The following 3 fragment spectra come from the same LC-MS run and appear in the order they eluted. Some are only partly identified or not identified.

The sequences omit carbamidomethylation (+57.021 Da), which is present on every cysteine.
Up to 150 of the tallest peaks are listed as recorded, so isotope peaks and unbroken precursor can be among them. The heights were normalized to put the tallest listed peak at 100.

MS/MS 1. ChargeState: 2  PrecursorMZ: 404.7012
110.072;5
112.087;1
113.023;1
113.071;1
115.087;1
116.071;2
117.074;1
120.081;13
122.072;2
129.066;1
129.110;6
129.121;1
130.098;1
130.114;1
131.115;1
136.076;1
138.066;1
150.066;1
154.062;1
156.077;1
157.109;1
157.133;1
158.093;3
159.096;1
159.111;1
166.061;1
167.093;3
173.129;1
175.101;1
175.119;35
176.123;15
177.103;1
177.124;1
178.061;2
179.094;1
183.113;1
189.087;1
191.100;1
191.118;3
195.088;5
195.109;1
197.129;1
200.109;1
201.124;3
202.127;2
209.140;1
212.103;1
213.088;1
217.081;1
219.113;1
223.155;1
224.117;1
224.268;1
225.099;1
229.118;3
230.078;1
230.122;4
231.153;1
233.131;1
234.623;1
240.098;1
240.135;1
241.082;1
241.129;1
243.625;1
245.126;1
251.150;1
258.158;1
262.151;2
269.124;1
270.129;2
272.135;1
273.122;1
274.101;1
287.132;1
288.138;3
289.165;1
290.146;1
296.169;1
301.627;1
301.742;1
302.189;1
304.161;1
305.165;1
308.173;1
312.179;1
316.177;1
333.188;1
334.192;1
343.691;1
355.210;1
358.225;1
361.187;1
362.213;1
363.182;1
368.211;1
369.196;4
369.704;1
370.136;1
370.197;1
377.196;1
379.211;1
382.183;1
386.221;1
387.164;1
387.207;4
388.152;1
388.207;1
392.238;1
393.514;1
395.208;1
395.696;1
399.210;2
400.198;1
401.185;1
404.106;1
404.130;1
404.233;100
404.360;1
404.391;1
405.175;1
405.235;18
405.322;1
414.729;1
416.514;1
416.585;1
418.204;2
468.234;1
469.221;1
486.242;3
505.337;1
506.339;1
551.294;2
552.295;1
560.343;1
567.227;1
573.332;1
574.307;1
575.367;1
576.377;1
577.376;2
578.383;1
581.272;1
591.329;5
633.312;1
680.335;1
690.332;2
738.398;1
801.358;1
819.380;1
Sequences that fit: {"QEFAASR": "more likely than not, 80%"}
Explained peaks: 112.087 is imm. R-NH3; 120.081 is imm. F; 157.109 is y1-H2O; 158.093 is y1-NH3; 175.119 is y1; 240.098 is b2-H2O; 241.082 is b2-NH3; 245.126 is y2-NH3; 262.151 is y2; 333.188 is y3; 334.192 is y3 iso1; 387.164 is b3-H2O; 388.152 is b3-NH3; 395.696 is p-H2O++; 551.294 is y5; 552.295 is y5 iso1; 680.335 is y6

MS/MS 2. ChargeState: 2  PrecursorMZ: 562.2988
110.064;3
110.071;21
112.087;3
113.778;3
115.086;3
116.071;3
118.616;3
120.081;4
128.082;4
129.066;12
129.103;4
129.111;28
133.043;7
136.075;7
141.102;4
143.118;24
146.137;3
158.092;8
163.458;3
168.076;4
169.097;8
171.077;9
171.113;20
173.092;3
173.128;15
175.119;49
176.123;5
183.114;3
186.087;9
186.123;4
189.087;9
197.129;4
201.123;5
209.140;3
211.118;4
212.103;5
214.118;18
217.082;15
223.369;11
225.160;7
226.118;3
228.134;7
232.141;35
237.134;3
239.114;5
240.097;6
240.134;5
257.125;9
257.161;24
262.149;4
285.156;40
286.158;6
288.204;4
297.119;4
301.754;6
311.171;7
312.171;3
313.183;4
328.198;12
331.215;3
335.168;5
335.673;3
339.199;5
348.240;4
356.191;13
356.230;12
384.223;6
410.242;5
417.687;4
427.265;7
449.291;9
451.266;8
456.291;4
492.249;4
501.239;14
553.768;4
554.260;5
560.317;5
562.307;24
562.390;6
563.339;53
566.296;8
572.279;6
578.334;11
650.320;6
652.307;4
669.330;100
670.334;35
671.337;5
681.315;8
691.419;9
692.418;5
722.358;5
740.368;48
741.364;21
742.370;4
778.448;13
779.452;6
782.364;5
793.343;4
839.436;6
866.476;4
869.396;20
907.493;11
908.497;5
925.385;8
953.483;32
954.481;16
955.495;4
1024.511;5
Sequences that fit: {"VQGVS[Phospho]LTALR": "less likely, 20%", "VQGVSLT[Phospho]ALR": "less likely, 20%"}
Explained peaks for the leading candidate: 112.087 is imm. R-NH3; 158.092 is y1-NH3; 175.119 is y1; 176.123 is y1 iso1; 228.134 is b2; 257.161 is a3; 285.156 is b3; 286.158 is b3 iso1; 288.204 is y2; 356.230 is a4; 384.223 is b4; 722.358 is y6-H2O; 740.368 is y6; 839.436 is y7; 1024.511 is y9

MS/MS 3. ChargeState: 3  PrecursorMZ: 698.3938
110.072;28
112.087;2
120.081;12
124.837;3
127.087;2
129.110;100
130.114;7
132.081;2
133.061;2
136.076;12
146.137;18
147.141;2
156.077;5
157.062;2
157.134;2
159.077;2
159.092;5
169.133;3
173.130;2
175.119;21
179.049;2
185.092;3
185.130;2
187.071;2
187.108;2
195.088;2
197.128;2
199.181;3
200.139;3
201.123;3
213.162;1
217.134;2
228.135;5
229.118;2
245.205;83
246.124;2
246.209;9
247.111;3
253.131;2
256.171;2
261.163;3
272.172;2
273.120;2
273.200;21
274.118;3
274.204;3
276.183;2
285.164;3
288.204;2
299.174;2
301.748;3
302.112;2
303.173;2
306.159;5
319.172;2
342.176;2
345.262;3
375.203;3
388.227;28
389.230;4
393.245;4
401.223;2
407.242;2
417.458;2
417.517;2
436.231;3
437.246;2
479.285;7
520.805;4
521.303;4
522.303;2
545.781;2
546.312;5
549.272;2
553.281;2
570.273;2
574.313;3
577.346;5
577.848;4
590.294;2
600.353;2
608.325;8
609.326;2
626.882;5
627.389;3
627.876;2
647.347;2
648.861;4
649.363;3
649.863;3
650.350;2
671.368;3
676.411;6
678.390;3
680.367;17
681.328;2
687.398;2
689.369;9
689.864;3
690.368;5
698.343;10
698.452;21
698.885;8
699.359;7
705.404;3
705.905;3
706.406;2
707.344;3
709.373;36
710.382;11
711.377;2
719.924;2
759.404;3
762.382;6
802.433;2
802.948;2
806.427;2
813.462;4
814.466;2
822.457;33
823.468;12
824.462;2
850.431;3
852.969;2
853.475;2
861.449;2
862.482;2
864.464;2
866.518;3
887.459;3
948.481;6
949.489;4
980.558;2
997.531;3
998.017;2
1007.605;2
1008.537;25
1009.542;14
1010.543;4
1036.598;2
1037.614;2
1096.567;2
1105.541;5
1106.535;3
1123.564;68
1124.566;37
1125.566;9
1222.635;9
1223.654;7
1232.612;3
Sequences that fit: no peptide assigned

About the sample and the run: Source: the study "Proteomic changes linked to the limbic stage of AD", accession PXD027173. The sample analysed here came from Homo sapiens. Experimental condition: material: brain tissue, entorhinal cortex; clinical group: Alzheimer's disease (Braak stage III-IV); extract: NAS-d3 chemical acetylation, unenriched peptides (global proteome and acetylome). The enzyme used for digestion was trypsin. The mass spectrometer used was Q Exactive HF, with HCD as the fragmentation method.